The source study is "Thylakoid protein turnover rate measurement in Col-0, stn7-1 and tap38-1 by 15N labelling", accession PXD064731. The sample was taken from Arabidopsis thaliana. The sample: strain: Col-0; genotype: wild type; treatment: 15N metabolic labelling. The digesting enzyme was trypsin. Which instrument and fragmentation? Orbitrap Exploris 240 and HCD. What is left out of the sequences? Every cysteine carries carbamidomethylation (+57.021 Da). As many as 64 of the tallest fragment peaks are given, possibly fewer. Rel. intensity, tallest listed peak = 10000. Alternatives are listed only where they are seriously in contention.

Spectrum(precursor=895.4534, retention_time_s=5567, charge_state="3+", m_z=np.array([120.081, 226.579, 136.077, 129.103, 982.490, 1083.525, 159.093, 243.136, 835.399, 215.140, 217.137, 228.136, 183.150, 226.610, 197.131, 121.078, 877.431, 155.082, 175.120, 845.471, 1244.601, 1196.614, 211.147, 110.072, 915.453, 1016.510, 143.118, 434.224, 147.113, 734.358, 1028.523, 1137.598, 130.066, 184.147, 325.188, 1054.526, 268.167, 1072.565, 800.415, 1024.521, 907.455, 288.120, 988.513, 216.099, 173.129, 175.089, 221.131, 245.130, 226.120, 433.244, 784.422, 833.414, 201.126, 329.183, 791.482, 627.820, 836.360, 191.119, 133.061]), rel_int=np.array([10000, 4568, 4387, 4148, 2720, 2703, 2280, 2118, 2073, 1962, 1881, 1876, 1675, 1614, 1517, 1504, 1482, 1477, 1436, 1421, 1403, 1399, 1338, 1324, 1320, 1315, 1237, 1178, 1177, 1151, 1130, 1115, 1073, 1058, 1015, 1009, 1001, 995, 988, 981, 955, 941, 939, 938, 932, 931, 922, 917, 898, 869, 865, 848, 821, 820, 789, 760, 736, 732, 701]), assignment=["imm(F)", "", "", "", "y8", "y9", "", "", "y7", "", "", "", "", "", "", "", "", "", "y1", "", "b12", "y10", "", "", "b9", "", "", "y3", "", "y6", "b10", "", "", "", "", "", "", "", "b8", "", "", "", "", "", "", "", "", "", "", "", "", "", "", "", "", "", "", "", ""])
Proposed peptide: AADKSEVVDISELMLTFTNSVVCR
Est. probability: 0.90
Modifications: only the fixed ones
Elemental formula: C114H190N30O40S2
Mass error: +6.9 ppm
Bonds covered: 11 of 23
Precursor neutral mass: 2683.338 Da
Order not fixed by the main ion series: A1-V8, S11-E12, L13-M14, N19-V21, V22-C23